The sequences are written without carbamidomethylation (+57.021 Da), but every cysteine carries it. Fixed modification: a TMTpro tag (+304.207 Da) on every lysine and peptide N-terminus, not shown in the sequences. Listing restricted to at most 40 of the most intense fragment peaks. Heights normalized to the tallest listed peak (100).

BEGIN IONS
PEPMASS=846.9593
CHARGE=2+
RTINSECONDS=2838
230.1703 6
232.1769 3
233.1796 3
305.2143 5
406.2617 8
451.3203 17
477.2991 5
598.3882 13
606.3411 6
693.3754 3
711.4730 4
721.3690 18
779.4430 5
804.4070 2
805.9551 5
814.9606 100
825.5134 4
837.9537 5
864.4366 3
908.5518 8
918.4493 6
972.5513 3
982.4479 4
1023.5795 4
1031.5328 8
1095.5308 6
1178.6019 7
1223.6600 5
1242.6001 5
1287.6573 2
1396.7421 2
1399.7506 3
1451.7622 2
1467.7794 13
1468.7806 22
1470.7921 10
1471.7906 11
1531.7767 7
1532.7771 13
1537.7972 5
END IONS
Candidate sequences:
  TAEDM[+15.9949]NLFK - 0.99
Mass error: -0.5 ppm | Bonds covered: 8 of 8 | Protein match: Acyl-CoA 6-desaturase (Fads2, Q9Z0R9) | Residues: 119-127 | Taxon: Mus musculus | Observed mass: 1691.904 Da | Stretches of unproven order: none
Annotated peaks: 814.96 -> parent-CH4SO^2, 721.37 -> b4, 451.32 -> y1, 598.39 -> y2, 908.55 -> y5-CH4SO, 1031.53 -> b7-CH4SO, 406.26 -> b1, 1178.60 -> b8-CH4SO, 1095.53 -> b7, 918.45 -> b6-CH4SO, 606.34 -> b3, 305.21 -> whole tag, 477.30 -> b2, 1223.66 -> y8-CH4SO, 837.95 -> parent-H2O^2, 1242.60 -> b8, 982.45 -> b6, 825.51 -> y4, 711.47 -> y3, 1023.58 -> y6-CH4SO, 972.55 -> y5, 693.38 -> a4, 1287.66 -> y8, 804.41 -> b5-CH4SO

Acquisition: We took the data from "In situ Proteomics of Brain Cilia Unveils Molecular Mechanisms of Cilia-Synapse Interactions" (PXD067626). Species: Mus musculus. Recorded for this sample: extract: streptavidin-enriched biotinylated proteins; fraction: fraction 6. Digestion enzyme: trypsin. Frag. method: HCD.